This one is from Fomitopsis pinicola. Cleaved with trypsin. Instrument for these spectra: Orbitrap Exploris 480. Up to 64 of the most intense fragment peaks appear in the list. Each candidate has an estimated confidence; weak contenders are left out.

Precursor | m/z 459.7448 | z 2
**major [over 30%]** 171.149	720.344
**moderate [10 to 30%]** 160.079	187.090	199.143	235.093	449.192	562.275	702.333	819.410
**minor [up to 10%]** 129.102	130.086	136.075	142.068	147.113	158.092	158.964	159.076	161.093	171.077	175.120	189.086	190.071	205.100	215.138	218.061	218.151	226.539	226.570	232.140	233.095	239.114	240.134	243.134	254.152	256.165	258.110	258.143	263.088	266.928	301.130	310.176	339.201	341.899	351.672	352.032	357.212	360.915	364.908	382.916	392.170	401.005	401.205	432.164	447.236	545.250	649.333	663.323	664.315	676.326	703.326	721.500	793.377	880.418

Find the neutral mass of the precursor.
917.475 Da, the result of (m/z minus 1.00728) times 2.

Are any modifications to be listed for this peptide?
Yes, it carries carbamidomethylation on C7.

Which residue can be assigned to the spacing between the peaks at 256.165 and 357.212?
The distance between the peaks is 101.047, which fits the residue mass of threonine (T), 101.048.

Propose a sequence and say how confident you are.
VVGTIGC[Carbamidomethyl]GR (0.99)

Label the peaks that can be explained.
y1	175.120
y2	232.140
y3	392.170
y4	449.192
y5	562.275
y6	663.323
y7	720.344
y8	819.410
b2	199.143
b3	256.165
b4	357.212
y1-NH3	158.092
y4-NH3	432.164
y5-NH3	545.250
y7-H2O	702.333
y7-H2O^2	351.672
y8-H2O^2	401.205
b4-H2O	339.201
a2	171.149
GT internal	159.076
TI internal	215.138
GC[Carbamidomethyl] internal	218.061
VGT-H2O internal	240.134
VGT internal	258.143
Probable co-eluting peptide: MMMTSGSTTHYK/3 at m/z 458.87, with y1 147.113, b2 263.088, y2 310.176, y3 447.236, y5 649.333, y7 793.377, y8 880.418